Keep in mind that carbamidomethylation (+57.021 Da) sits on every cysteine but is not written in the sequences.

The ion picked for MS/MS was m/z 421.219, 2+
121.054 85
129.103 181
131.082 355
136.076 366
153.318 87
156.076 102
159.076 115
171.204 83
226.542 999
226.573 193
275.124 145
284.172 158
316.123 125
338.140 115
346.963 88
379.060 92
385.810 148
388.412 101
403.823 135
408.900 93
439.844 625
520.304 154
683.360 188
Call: SAYVHHK 0.95
Theoretical neutral mass: 840.4242 Da | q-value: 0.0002 | Neutral mass: 840.423 Da | Residues whose order the peaks leave open: S1-A2, V4-H5, H6-K7
Fragment ions:
  136.076 immonium Y
  131.082 a2
  683.360 y5
  129.103 y1-H2O
  284.172 y2
  520.304 y4
  159.076 b2

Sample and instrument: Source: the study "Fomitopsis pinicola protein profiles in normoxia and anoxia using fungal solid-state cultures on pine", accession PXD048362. Sample origin: Fomitopsis pinicola. The digesting enzyme was trypsin. These spectra were measured on Orbitrap Exploris 480.